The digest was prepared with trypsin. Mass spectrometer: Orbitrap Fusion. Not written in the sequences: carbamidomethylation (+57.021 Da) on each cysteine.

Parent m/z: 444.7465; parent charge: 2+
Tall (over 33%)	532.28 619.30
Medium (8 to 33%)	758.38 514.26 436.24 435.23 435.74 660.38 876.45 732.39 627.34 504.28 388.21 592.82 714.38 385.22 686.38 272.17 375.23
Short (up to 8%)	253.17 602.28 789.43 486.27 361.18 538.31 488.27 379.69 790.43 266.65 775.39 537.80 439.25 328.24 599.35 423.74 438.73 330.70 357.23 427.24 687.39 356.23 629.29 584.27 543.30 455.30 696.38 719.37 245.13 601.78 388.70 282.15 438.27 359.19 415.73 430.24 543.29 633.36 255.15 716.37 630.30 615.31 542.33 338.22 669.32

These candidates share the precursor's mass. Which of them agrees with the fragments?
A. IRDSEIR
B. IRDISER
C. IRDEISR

IRDEISR (C). Compare the matched b and y ions: 6 for A, 6 for B and 9 for C.

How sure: 99%
Marked peaks:
245.13	y2-NH3
375.23	y3
379.69	y6-NH3 2+
385.22	b3
388.21	y6 2+
435.74	prec-H2O 2+
436.24	prec-NH3 2+
486.27	y4-H2O
504.28	y4
514.26	b4
599.35	a5
602.28	y5-NH3
619.30	y5
627.34	b5
686.38	a6
714.38	b6
758.38	y6-NH3
775.39	y6